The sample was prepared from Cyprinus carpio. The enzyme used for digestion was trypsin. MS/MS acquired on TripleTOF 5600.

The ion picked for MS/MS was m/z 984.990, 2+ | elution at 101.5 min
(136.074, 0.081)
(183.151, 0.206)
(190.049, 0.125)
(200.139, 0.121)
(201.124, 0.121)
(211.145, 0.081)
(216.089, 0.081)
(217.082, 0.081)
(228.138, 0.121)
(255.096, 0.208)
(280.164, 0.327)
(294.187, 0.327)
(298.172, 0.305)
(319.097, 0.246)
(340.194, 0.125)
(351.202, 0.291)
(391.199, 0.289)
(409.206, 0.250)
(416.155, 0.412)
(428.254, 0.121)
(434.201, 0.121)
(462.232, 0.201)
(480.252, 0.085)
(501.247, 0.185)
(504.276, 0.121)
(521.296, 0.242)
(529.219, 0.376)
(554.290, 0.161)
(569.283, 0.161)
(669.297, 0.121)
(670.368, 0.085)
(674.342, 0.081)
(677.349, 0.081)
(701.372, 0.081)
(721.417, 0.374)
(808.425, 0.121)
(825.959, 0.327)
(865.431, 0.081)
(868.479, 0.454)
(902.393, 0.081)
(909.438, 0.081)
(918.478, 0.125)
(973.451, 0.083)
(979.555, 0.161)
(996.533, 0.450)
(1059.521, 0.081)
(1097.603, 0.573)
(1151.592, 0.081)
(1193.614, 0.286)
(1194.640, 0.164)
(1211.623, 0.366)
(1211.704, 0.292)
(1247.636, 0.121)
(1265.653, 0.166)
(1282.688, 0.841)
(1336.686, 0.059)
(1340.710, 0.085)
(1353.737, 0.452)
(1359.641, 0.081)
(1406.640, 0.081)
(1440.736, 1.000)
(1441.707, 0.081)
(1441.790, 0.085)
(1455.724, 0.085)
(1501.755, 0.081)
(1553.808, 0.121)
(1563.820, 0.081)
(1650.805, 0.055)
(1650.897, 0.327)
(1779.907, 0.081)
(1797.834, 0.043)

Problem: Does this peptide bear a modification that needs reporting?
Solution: Yes, specifically acetylation on the N-terminus and oxidation on M1.

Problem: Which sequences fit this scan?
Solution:
1. (ac)-M(ox)EPLSAANTQFSLNLFK (near certain)

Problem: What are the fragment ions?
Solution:
294.19 → y2
721.42 → y6
868.48 → y7
996.53 → y8
1097.60 → y9
1211.62 → y10
1282.69 → y11
1353.74 → y12
677.35 → y12++
1440.74 → y13
1553.81 → y14
1650.90 → y15
825.96 → y15++
1779.91 → y16
319.10 → b2
416.16 → b3
504.28 → y4-NH3
1193.61 → y10-H2O
1265.65 → y11-NH3
1336.69 → y12-NH3
255.10 → b2-CH4SO
669.30 → b6-H2O
183.15 → internal-PL-CO
201.12 → internal-LS
211.15 → internal-PL
462.23 → internal-FSLN
554.29 → internal-PLSAAN

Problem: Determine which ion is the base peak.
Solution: Peak at m/z 1440.736, assigned y13: the last 13 residues (SAANTQFSLNLFK), charge 1+.

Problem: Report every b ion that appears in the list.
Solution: b2 and b3.

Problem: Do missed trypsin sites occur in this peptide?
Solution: Count: 0.

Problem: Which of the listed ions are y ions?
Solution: y2, y6, y7, y8, y9, y10, y11, y12, y13, y14, y15 and y16.